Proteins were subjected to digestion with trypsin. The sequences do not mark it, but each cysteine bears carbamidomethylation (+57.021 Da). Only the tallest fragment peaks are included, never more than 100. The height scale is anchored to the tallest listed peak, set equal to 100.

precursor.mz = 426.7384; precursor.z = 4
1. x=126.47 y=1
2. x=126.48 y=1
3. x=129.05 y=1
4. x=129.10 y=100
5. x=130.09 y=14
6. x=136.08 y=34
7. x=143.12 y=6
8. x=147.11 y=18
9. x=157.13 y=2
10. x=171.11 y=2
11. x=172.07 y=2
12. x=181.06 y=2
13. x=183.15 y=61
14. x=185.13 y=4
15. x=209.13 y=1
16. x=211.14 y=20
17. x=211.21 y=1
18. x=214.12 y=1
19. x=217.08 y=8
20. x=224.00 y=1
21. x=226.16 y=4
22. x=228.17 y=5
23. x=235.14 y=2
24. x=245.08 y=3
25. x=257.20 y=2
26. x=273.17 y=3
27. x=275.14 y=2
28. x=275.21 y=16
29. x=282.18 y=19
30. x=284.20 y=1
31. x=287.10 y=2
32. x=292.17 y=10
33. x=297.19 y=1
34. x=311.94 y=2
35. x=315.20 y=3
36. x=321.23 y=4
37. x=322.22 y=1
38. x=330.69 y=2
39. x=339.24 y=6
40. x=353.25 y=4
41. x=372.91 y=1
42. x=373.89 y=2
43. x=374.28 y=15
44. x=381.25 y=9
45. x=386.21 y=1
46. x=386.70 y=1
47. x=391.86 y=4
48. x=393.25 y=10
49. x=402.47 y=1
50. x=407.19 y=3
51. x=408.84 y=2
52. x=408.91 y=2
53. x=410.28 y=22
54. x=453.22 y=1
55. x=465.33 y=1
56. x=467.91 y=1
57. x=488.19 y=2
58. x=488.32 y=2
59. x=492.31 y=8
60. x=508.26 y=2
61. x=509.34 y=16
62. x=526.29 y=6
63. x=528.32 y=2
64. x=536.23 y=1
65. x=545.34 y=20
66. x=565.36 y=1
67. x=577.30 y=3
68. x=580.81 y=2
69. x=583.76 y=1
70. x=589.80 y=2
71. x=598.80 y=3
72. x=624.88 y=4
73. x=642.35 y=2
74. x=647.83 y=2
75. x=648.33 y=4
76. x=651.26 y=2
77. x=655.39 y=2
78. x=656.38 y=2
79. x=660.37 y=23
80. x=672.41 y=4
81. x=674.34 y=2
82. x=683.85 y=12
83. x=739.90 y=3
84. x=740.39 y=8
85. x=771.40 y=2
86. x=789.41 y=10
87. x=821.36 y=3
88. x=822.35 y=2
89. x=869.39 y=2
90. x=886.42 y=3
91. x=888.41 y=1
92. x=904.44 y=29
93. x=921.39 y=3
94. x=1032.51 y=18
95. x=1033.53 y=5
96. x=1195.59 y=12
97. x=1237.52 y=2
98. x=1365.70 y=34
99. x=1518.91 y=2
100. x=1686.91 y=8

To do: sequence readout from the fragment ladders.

Taking the precursor at m/z 426.7384 with its charge of 4+, we get a neutral mass of 1702.924 Da.

The y ions, taken from the C-terminus, build up from water plus a proton (19.018):
y1 147.11: +128.09 = K
y2 275.21: +128.10 = K
y3 374.28: +99.07 = V
y4 488.32: +114.04 = N
y5 545.34: +57.02 = G
y6 660.37: +115.03 = tentatively D
y7 789.41: +129.04 = E
y8 904.44: +115.03 = D
y10 1195.59: +291.15 = possibly K + Y
y12 1365.70: +170.11 = possibly A + V, or G + L/I
Final y -> MH+: 338.23 = an unresolved gap

Beginning at a proton (1.007), read the b ions from the N-terminus:
b2 226.16: +225.15 = possibly K + P
b3 339.24: +113.08 = L/I
b4 410.28: +71.04 = A
b5 509.34: +99.06 = V
b6 672.41: +163.07 = Y

Across the two ladders, b 672.41 to the complement of y 904.44: 128.09 = K

Combined: [225.15 Da]LAVYKDE[115.03 Da]GNVKK. These steps give only the mass of each gap. Mass does not tell L from I, so L stands for either.

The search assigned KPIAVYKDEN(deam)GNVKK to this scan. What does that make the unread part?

The gap of 225.15 is KP, calculated 225.148.
The gap of 115.03 is N(deam), calculated 115.027.
The peptide's calculated mass is 1702.925 Da.

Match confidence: confident, 99%
Ions assigned: y1 = 147.11; y2 = 275.21; y3 = 374.28; y4 = 488.32; y5 = 545.34; y5(2+) = 273.17; y6 = 660.37; y6(2+) = 330.69; y7 = 789.41; y8 = 904.44; y10 = 1195.59; y11(2+) = 647.83; y12 = 1365.70; y13(2+) = 739.90; b2 = 226.16; b3 = 339.24; b4 = 410.28; b5 = 509.34; b6 = 672.41; y1-H2O = 129.10; y1-NH3 = 130.09; y2-H2O = 257.20; y5-NH3 = 528.32; y7-H2O = 771.40; y7-H2O(2+) = 386.21; y8-H2O = 886.42; y9-NH3(2+) = 508.26; b2-NH3 = 209.13; b3-H2O = 321.23; b4-NH3 = 393.25; b5-NH3 = 492.31; b6-NH3 = 655.39; int AV-CO = 143.12; int IA-CO = 157.13; int AV = 171.11; int GN = 172.07; int PI-CO = 183.15; int IA = 185.13; int PI = 211.14; int NV = 214.12; int DE-CO = 217.08; int VK = 228.17; int DE = 245.08; int PIA = 282.18; int IAV = 284.20; int N(deam)GN = 287.10; int YK = 292.17; int PIAV = 381.25; int YKD = 407.19; int KDEN(deam) = 488.19; int YKDE = 536.23; immonium Y = 136.08